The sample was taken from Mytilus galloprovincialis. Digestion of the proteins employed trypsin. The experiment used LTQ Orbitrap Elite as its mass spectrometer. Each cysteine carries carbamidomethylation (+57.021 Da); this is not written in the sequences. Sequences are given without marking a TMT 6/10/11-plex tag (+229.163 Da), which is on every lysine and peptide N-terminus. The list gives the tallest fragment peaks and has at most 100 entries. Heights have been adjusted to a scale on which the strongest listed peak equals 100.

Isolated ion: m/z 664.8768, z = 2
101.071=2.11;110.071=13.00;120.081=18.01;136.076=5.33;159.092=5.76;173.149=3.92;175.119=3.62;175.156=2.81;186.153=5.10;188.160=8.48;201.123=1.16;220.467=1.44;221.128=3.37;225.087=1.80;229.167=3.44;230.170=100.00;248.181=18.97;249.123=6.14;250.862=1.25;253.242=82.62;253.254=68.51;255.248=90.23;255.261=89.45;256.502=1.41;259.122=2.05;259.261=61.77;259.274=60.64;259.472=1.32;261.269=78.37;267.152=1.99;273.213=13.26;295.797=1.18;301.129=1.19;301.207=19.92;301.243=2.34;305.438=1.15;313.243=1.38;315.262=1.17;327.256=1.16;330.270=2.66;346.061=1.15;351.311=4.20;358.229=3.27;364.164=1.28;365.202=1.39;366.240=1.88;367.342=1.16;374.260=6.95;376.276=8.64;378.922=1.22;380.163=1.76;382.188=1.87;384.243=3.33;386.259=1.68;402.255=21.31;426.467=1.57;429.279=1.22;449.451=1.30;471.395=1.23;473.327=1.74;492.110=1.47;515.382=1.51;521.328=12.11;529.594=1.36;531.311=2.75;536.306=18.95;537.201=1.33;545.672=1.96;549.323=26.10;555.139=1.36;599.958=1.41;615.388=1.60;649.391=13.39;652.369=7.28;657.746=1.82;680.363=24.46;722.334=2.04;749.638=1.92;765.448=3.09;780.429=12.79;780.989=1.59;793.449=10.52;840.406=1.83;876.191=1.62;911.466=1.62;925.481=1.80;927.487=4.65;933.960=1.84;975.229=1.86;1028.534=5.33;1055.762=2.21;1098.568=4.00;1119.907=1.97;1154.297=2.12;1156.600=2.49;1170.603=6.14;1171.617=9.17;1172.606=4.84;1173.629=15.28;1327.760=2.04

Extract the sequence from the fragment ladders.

With a charge of 2+, the precursor at m/z 664.8768 amounts to 1327.739 Da as a neutral molecule.

The y series is read from the C-terminus and starts from water plus a proton (19.018):
y1 376.276: +357.258 = K(+229.16)
y2 536.306: +160.030 = C(+57.02)
y3 649.391: +113.085 = L/I
y4 780.429: +131.038 = M
Going from the last y ion to the whole peptide (MH+): 548.32 = a gap consistent with R + Y, after taking off the terminal +229.16

b series (read from the N-terminus; start 1.007, a proton):
b1 301.207: +300.200 = A with the terminal +229.16
b2 402.255: +101.048 = T
b3 549.323: +147.068 = F
b4 680.363: +131.040 = M
b5 793.449: +113.086 = L/I
MH+ less water exceeds the last b ion by 517.29, corresponding to a gap consistent with C(+57.02) + K(+229.16)

The sequence assigned to this spectrum is ATFMLCK, and its computed mass is 1327.740 Da. These steps cannot tell L from I.

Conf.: 99%
Assigned peaks:
Imm-F 120.081
intact tag 230.170
a1 273.213
b1 301.207
a2 374.260
y1 376.276
internal TFM 380.163
b2-H2O 384.243
b2 402.255
a3 521.328
b3-H2O 531.311
y2 536.306
b3 549.323
y3 649.391
a4 652.369
b4 680.363
a5 765.448
y4 780.429
b5 793.449